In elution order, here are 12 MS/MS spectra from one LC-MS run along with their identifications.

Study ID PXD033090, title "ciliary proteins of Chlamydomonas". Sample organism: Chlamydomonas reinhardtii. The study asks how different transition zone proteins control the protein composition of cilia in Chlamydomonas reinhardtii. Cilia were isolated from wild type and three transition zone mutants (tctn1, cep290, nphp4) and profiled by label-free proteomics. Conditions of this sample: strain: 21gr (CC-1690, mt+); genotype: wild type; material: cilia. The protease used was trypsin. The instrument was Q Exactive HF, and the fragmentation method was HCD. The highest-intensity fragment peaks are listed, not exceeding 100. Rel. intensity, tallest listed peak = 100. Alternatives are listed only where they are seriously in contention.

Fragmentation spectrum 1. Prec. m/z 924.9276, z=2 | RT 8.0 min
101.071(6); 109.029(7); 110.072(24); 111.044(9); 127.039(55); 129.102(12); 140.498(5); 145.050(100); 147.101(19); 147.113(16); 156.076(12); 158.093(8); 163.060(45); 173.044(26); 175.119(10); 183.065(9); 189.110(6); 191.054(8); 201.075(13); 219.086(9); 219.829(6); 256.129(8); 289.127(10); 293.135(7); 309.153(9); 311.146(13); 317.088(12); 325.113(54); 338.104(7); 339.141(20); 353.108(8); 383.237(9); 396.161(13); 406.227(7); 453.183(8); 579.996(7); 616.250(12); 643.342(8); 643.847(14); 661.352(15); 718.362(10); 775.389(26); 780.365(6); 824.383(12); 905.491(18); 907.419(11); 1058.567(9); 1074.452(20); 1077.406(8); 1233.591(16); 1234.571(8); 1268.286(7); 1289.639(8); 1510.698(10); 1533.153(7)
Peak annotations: 147.113 is y1; 406.227 is y4; 661.352 is y7; 718.362 is y8; 775.389 is y9; 1233.591 is y15; 1510.698 is y18; 824.383 is y19(2+); 339.141 is b4; 396.161 is b5; 453.183 is b6; 616.250 is b7; 1074.452 is b13; 129.102 is y1-H2O; 643.342 is y7-H2O; 311.146 is a4; 256.129 is PGT internal; 110.072 is imm(H)
Candidates:
1. GGSHGGYGGSSAVGGPGTSTAK | probable, 90%
Molecular formula: C75H117N25O30; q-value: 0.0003; Organism: Chlamydomonas reinhardtii; Stretches of unproven order: G1-S3, G8-V13, P16-T18, S19-A21

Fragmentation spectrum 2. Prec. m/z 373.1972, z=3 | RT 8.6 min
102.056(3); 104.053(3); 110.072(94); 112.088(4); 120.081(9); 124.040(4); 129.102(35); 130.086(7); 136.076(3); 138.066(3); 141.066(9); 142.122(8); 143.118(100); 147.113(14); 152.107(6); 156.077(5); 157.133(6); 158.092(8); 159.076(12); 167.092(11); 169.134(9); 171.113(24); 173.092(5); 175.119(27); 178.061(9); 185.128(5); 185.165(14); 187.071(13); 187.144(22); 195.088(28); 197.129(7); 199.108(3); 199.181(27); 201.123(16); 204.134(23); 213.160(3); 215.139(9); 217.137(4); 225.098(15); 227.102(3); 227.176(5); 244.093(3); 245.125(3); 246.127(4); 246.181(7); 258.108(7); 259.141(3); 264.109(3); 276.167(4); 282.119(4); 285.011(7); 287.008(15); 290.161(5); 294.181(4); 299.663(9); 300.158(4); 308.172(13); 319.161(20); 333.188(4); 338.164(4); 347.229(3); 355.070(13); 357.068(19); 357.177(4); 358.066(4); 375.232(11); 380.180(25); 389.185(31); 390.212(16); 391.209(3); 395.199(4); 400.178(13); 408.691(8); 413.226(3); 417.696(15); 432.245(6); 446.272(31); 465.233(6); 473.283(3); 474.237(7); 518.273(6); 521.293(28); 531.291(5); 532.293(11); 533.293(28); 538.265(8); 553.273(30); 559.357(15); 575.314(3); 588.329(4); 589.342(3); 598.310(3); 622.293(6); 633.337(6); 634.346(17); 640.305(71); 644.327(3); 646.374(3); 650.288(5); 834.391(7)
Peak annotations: 175.119 is y1; 333.188 is y3; 390.212 is y4; 553.273 is y5; 640.305 is y6; 389.185 is y7(2+); 834.391 is y8; 417.696 is y8(2+); 474.237 is y9(2+); 171.113 is b2; 158.092 is y1-NH3; 245.125 is y2-NH3; 622.293 is y6-H2O; 380.180 is y7-H2O(2+); 408.691 is y8-H2O(2+); 465.233 is y9-H2O(2+); 143.118 is a2; 264.109 is GHS-H2O internal; 282.119 is GHS internal; 308.172 is LGH internal; 110.072 is imm(H); 112.088 is imm(R-NH3); 136.076 is imm(Y)
Candidates:
1. AVLGHSYGASR | secure, 99%
Molecular formula: C48H76N16O15; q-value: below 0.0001; Stretches of unproven order: A1-V2, A9-S10

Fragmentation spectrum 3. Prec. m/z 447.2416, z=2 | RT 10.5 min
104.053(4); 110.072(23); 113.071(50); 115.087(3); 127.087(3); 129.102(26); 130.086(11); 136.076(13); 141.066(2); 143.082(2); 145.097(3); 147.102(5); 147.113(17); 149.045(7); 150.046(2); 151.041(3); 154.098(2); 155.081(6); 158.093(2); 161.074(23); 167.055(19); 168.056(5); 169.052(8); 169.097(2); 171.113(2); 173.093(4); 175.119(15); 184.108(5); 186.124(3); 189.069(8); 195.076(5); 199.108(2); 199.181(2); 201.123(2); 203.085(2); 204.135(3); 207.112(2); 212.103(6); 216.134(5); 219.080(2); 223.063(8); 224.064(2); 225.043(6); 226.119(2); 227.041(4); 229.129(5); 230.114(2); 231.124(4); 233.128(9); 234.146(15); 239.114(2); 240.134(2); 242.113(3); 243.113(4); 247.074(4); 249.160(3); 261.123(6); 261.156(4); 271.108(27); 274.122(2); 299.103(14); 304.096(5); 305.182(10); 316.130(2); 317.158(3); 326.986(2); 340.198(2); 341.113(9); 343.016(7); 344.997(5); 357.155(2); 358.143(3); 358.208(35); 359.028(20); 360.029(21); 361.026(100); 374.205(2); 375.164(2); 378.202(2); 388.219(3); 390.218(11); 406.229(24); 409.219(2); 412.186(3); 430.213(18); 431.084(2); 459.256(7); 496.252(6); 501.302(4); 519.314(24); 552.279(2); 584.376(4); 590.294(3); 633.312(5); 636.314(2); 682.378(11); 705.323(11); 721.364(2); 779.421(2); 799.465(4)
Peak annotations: 147.113 is y1; 234.146 is y2; 305.182 is y3; 406.229 is y4; 519.314 is y5; 682.378 is y6; 390.218 is y7(2+); 212.103 is b2; 375.164 is b3; 129.102 is y1-H2O; 130.086 is y1-NH3; 216.134 is y2-H2O; 388.219 is y4-H2O; 501.302 is y5-H2O; 195.076 is b2-NH3; 357.155 is b3-H2O; 358.143 is b3-NH3; 184.108 is a2; 374.205 is PYL internal; 378.202 is YLT internal; 136.076 is imm(Y)
Candidates:
1. NPYLTASK | secure, 99%
Molecular formula: C40H64N10O13; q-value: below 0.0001; Organism: Chlamydomonas reinhardtii; Stretches of unproven order: none
Likely also present: GMDMTPGGK (2+), giving 189.069 is b2; 204.135 is y2; 261.156 is y3; 304.096 is b3; 358.208 is y4; 459.256 is y5; 590.294 is y6; 705.323 is y7

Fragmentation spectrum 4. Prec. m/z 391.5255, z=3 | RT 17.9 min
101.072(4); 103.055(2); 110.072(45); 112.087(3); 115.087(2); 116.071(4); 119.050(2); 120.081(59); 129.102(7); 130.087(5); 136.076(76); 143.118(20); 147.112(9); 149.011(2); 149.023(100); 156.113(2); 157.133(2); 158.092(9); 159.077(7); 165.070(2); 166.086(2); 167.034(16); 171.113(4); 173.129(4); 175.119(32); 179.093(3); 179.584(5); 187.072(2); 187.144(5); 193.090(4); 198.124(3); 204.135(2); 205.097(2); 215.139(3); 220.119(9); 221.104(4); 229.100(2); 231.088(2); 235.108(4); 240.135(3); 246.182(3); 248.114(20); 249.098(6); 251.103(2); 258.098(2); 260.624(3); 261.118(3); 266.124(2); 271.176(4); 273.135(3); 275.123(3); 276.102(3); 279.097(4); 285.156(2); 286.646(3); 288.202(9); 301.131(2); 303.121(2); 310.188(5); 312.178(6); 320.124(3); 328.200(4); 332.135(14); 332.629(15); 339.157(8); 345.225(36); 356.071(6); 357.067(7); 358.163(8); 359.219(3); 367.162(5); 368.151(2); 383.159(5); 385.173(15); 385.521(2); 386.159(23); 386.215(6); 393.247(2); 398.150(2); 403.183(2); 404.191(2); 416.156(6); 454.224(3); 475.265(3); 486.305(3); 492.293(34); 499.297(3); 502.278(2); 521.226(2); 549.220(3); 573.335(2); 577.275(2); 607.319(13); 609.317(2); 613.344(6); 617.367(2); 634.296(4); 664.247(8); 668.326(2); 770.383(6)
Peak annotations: 175.119 is y1; 288.202 is y2; 345.225 is y3; 492.293 is y4; 607.319 is y5; 770.383 is y6; 454.224 is y7(2+); 266.124 is b2; 403.183 is b3; 158.092 is y1-NH3; 271.176 is y2-NH3; 328.200 is y3-NH3; 475.265 is y4-NH3; 248.114 is b2-H2O; 249.098 is b2-NH3; 385.173 is b3-H2O; 386.159 is b3-NH3; 193.090 is b3-H2O(2+); 549.220 is b4-NH3; 664.247 is b5-NH3; 332.135 is b5-H2O(2+); 332.629 is b5-NH3(2+); 101.072 is a1; 385.521 is p-H2O(3+); 143.118 is GL-CO internal; 171.113 is GL internal; 205.097 is FG internal; 251.103 is YD-CO internal; 273.135 is HY-CO internal; 275.123 is HH internal; 279.097 is YD internal; 301.131 is HY internal; 320.124 is DFG internal; 416.156 is HYD internal; 110.072 is imm(H); 112.087 is imm(R-NH3); 120.081 is imm(F); 136.076 is imm(Y)
Candidates:
1. QHHYDFGLR | secure, 99%
Molecular formula: C53H73N17O14; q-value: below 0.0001; Stretches of unproven order: Q1-H2

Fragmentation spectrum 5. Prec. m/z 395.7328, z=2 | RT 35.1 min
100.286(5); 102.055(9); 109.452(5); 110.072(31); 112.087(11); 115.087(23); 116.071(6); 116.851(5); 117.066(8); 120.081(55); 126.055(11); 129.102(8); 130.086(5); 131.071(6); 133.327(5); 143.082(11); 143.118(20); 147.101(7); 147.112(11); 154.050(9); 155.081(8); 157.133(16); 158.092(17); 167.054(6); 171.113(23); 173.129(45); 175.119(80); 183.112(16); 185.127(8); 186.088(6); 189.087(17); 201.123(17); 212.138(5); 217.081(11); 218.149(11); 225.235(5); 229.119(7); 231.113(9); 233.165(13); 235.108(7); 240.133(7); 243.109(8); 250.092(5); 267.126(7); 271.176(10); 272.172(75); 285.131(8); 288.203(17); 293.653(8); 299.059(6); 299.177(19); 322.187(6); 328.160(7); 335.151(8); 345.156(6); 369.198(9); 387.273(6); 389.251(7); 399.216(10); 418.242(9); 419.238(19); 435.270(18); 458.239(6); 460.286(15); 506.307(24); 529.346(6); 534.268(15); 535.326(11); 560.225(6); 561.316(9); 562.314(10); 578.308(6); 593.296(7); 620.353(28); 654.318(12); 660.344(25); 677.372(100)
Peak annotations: 175.119 is y1; 288.203 is y2; 435.270 is y3; 506.307 is y4; 620.353 is y5; 677.372 is y6; 171.113 is b2; 158.092 is y1-NH3; 271.176 is y2-NH3; 418.242 is y3-NH3; 660.344 is y6-NH3; 143.118 is a2; 243.109 is GNA internal; 112.087 is imm(R-NH3); 120.081 is imm(F)
Candidates:
1. LGNAFLR | secure, 99%
Molecular formula: C36H59N11O9; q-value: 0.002; Organism: Chlamydomonas reinhardtii; Stretches of unproven order: none

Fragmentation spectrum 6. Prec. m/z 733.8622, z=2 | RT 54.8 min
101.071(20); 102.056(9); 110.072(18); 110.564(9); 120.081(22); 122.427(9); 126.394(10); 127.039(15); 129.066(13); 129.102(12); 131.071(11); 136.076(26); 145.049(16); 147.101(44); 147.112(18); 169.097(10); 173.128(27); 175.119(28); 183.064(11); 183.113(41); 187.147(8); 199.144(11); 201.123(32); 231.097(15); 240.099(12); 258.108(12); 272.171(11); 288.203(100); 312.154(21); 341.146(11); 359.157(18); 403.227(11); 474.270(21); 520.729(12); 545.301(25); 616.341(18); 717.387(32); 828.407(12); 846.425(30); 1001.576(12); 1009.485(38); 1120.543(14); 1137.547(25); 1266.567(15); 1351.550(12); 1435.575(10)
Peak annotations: 175.119 is y1; 288.203 is y2; 403.227 is y3; 474.270 is y4; 545.301 is y5; 616.341 is y6; 717.387 is y7; 846.425 is y8; 1009.485 is y9; 1137.547 is y10; 201.123 is b2; 828.407 is y8-H2O; 1120.543 is y10-NH3; 183.113 is b2-H2O; 312.154 is b3-H2O; 173.128 is a2; 231.097 is TE internal; 240.099 is EQ-H2O internal; 258.108 is EQ internal; 341.146 is TEQ-H2O internal; 359.157 is TEQ internal; 101.071 is imm(Q); 102.056 is imm(E); 136.076 is imm(Y)
Candidates:
1. VTEQYETAAADLR | secure, 99%
Molecular formula: C62H99N17O24; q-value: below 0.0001; Organism: Chlamydomonas reinhardtii; Stretches of unproven order: V1-T2

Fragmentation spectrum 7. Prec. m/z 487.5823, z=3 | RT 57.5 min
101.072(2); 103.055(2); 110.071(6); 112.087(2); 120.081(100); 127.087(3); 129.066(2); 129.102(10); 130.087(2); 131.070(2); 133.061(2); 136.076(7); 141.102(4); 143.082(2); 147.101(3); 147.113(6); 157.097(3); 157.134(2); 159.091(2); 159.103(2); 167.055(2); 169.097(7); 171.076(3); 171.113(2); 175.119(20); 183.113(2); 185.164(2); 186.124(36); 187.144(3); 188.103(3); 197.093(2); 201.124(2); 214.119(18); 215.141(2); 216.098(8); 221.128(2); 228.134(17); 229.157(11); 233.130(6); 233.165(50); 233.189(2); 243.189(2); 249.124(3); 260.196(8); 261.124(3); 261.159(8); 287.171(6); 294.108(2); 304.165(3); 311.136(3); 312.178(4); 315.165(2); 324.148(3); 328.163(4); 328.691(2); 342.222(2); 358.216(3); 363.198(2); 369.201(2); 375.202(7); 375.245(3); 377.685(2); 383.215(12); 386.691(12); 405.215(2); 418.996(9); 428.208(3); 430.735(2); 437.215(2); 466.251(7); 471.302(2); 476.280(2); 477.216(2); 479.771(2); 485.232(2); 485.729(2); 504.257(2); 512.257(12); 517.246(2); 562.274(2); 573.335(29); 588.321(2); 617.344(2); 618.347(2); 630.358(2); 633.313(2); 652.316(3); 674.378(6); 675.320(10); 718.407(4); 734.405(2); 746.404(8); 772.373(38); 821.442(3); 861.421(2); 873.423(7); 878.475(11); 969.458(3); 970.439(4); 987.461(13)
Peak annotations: 175.119 is y1; 312.178 is y2; 383.215 is y3; 512.257 is y4; 675.320 is y5; 772.373 is y6; 386.691 is y6(2+); 873.423 is y7; 437.215 is y7(2+); 987.461 is y8; 261.159 is b2; 375.202 is b3; 377.685 is y6-H2O(2+); 428.208 is y7-H2O(2+); 969.458 is y8-H2O; 970.439 is y8-NH3; 485.232 is y8-H2O(2+); 233.165 is a2; 186.124 is NV-CO internal; 188.103 is NT-CO internal; 214.119 is NV internal; 216.098 is NT internal; 228.134 is IN internal; 233.130 is PY-CO internal; 261.124 is PY internal; 315.165 is VNT internal; 328.163 is NVN internal; 110.071 is imm(H); 112.087 is imm(R-NH3); 120.081 is imm(F); 136.076 is imm(Y)
Candidates:
1. FINVNTPYEAHR | secure, 99%
Molecular formula: C66H97N19O19; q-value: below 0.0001; Organism: Chlamydomonas reinhardtii; Stretches of unproven order: F1-I2

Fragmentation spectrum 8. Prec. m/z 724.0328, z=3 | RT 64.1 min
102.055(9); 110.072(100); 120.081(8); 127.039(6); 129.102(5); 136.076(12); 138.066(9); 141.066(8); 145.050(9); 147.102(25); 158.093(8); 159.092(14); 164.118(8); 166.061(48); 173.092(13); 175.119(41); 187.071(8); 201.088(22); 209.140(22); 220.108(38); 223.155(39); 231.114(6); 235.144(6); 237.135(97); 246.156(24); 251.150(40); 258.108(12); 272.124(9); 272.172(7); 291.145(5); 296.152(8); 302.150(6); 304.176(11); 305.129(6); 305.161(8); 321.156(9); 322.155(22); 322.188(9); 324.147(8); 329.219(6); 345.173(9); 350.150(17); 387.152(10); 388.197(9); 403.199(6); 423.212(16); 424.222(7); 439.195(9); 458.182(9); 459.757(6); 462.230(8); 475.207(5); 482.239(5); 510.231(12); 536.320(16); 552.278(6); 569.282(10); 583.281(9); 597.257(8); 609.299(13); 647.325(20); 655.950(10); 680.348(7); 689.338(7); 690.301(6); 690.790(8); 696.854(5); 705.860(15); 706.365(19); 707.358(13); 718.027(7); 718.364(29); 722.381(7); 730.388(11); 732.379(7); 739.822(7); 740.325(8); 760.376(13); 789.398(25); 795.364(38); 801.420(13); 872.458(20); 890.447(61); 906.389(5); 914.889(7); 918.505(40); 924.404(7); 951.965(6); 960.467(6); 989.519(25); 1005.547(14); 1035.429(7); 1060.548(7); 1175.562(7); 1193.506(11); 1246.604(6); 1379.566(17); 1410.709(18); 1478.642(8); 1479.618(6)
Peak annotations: 175.119 is y1; 536.320 is y4; 722.381 is y6; 918.505 is y8; 459.757 is y8(2+); 1005.547 is y9; 1410.709 is y14; 705.860 is y14(2+); 960.467 is y19(2+); 251.150 is b2; 322.188 is b3; 552.278 is b5; 689.338 is b6; 345.173 is b6(2+); 760.376 is b7; 583.281 is b12(2+); 158.093 is y1-NH3; 305.161 is y2-NH3; 696.854 is y14-H2O(2+); 732.379 is y15-H2O(2+); 951.965 is y19-NH3(2+); 304.176 is b3-H2O; 223.155 is a2; 718.027 is p-H2O(3+); 718.364 is p-NH3(3+); 439.195 is ATEH internal; 102.055 is imm(E); 110.072 is imm(H); 120.081 is imm(F); 706.365 is y14(2+) isotope
Candidates:
1. HLATEHAPGGGHSPVADLTFR | secure, 99%
Molecular formula: C95H144N30O29; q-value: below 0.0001; Organism: Chlamydomonas reinhardtii; Stretches of unproven order: H1-L2, T4-E5, P8-H12, P14-V15, A16-D17, L18-F20
Likely also present: AEADAVTAAGGWATR (2+), giving 201.088 is b2; 272.124 is b3; 387.152 is b4; 647.325 is y6; 789.398 is y8; 890.447 is y9; 989.519 is y10; 1060.548 is y11

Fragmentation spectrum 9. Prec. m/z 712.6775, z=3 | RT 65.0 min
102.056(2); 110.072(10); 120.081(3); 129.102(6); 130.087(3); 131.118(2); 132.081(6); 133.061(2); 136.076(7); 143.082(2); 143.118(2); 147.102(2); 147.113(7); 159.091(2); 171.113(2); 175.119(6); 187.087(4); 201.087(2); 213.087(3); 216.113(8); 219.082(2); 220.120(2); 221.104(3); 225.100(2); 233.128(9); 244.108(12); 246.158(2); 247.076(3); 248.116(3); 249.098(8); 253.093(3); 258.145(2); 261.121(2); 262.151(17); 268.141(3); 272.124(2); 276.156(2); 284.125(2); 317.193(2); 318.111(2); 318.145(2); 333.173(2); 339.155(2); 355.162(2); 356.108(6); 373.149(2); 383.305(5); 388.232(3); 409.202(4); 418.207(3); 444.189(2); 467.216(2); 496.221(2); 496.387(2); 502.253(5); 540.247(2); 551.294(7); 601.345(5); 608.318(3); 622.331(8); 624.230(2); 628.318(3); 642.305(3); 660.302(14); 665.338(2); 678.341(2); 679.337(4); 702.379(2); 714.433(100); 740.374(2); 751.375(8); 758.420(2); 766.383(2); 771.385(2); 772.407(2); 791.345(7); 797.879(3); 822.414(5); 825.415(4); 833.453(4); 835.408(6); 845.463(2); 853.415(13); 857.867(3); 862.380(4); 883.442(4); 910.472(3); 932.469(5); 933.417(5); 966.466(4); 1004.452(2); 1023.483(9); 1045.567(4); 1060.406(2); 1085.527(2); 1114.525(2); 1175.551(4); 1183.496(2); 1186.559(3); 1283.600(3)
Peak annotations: 175.119 is y1; 246.158 is y2; 317.193 is y3; 388.232 is y4; 551.294 is y5; 276.156 is y5(2+); 622.331 is y6; 751.375 is y7; 822.414 is y8; 966.466 is y10; 1023.483 is y11; 1186.559 is y12; 1283.600 is y13; 642.305 is y13(2+); 268.141 is b2; 608.318 is b6; 665.338 is b7; 333.173 is b7(2+); 766.383 is b8; 853.415 is b9; 835.408 is b9-H2O; 418.207 is b9-H2O(2+); 932.469 is b10-H2O; 272.124 is AEA internal; 318.145 is PYG internal; 102.056 is imm(E); 136.076 is imm(Y)
Candidates:
1. [Gln->pyro-Glu]-QRPATAGTSPYGGSAEAYAAAR | secure, 99%
Molecular formula: C91H138N28O32; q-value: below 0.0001; Organism: Chlamydomonas reinhardtii; Stretches of unproven order: Q1-R2, P3-A6, G13-S14

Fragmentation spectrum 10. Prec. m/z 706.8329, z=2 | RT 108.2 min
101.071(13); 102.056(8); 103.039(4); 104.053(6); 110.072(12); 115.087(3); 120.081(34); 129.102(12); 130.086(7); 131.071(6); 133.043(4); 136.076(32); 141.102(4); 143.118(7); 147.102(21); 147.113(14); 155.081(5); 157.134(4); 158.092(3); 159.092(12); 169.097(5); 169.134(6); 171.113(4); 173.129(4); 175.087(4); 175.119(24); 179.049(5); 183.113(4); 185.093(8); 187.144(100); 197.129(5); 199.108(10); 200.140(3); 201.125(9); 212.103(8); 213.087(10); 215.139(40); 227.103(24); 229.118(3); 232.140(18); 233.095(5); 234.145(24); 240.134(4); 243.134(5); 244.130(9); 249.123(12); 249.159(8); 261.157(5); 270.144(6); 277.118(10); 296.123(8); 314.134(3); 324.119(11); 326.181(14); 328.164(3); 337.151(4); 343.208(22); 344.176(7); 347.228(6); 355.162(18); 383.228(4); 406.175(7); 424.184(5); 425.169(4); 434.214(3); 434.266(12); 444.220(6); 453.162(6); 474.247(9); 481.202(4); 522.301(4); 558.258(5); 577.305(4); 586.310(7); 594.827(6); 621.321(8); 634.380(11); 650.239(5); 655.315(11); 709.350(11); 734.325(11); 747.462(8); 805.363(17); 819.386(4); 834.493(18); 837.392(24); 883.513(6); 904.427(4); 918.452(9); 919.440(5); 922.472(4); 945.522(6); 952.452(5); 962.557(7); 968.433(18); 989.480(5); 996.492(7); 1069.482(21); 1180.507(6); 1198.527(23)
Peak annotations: 175.119 is y1; 343.208 is y3; 474.247 is y4; 621.321 is y5; 837.392 is y7; 968.433 is y8; 1069.482 is y9; 1198.527 is y10; 215.139 is b2; 158.092 is y1-NH3; 326.181 is y3-NH3; 819.386 is y7-H2O; 1180.507 is y10-H2O; 197.129 is b2-H2O; 558.258 is b5-H2O; 187.144 is a2; 102.056 is imm(E); 104.053 is imm(M); 120.081 is imm(F)
Candidates:
1. TLETMESFMPAR | secure, 99%
Molecular formula: C60H97N15O20S2; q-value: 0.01; Organism: Chlamydomonas reinhardtii; Stretches of unproven order: T1-L2, E6-S7, P10-A11

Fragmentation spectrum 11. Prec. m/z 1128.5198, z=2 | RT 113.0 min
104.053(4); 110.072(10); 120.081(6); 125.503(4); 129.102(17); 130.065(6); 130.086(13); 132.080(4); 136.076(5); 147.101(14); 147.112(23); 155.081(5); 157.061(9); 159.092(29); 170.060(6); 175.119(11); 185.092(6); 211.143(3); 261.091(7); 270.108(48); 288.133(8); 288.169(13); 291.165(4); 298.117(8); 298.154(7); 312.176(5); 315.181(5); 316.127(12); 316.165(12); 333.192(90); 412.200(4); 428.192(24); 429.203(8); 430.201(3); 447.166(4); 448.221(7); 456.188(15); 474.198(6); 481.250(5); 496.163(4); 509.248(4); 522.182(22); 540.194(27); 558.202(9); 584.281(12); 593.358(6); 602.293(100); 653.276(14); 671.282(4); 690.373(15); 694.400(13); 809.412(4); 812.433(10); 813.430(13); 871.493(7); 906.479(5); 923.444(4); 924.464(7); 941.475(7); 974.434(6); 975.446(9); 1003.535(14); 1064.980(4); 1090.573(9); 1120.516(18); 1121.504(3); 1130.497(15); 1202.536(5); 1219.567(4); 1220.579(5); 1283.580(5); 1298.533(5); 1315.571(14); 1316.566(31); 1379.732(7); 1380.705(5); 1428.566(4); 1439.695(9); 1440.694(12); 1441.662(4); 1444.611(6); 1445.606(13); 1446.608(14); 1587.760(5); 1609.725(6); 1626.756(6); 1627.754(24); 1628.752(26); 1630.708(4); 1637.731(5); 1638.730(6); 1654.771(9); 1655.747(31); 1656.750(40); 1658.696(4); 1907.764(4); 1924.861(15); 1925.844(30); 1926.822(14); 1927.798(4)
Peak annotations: 147.112 is y1; 333.192 is y2; 448.221 is y3; 602.293 is y5; 812.433 is y7; 941.475 is y8; 316.127 is b2; 447.166 is b3; 974.434 is b7; 1315.571 is b10; 1444.611 is b11; 1654.771 is b13; 129.102 is y1-H2O; 130.086 is y1-NH3; 315.181 is y2-H2O; 316.165 is y2-NH3; 430.201 is y3-H2O; 584.281 is y5-H2O; 923.444 is y8-H2O; 924.464 is y8-NH3; 298.117 is b2-H2O; 558.202 is b4-H2O; 671.282 is b5-H2O; 1298.533 is b10-NH3; 1637.731 is b13-NH3; 288.133 is a2; 1626.756 is a13; 270.108 is PGD internal; 456.188 is PGDW internal; 104.053 is imm(M); 159.092 is imm(W); 1638.730 is b13-NH3 isotope
Candidates:
1. EWMELERPEDEPLPGDWK | secure, 99%
Molecular formula: C101H146N24O33S; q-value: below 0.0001; Stretches of unproven order: E1-W2, E4-R7, P8-D10, P12-L13, P14-G15

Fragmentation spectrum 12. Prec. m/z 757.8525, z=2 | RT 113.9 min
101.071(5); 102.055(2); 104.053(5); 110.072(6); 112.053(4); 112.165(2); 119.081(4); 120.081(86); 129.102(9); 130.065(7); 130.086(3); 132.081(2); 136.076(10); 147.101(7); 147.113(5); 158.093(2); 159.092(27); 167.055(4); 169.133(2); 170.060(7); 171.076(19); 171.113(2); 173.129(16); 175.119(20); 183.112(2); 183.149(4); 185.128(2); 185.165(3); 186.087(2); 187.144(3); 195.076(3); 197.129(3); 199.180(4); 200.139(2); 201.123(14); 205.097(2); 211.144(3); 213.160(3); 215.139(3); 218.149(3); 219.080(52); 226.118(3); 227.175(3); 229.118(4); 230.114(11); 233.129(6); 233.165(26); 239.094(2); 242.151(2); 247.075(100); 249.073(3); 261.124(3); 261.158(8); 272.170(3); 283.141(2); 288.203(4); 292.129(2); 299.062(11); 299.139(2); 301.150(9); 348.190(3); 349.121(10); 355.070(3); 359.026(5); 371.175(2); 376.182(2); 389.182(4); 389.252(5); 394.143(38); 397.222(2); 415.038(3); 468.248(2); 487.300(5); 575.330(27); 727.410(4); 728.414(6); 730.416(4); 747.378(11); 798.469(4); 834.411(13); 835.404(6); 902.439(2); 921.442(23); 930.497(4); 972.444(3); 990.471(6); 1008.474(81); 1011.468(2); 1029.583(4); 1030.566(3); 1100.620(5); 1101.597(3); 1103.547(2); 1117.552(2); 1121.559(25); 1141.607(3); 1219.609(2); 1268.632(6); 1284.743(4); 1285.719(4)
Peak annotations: 175.119 is y1; 288.203 is y2; 389.252 is y3; 575.330 is y4; 747.378 is y6; 834.411 is y7; 921.442 is y8; 1008.474 is y9; 1121.559 is y10; 1268.632 is y11; 247.075 is b2; 394.143 is b3; 158.093 is y1-NH3; 990.471 is y9-H2O; 1103.547 is y10-H2O; 219.080 is a2; 173.129 is IS-CO internal; 183.112 is IS-H2O internal; 187.144 is TI-CO internal; 197.129 is TI-H2O internal; 201.123 is IS internal; 215.139 is TI internal; 233.165 is FI-CO internal; 261.158 is FI internal; 348.190 is FIS internal; 104.053 is imm(M); 120.081 is imm(F); 159.092 is imm(W)
Candidates:
1. DMFISSSGDWTIR | secure, 99%
Molecular formula: C66H99N17O22S; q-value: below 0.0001; Organism: Chlamydomonas reinhardtii; Stretches of unproven order: D1-M2, G8-D9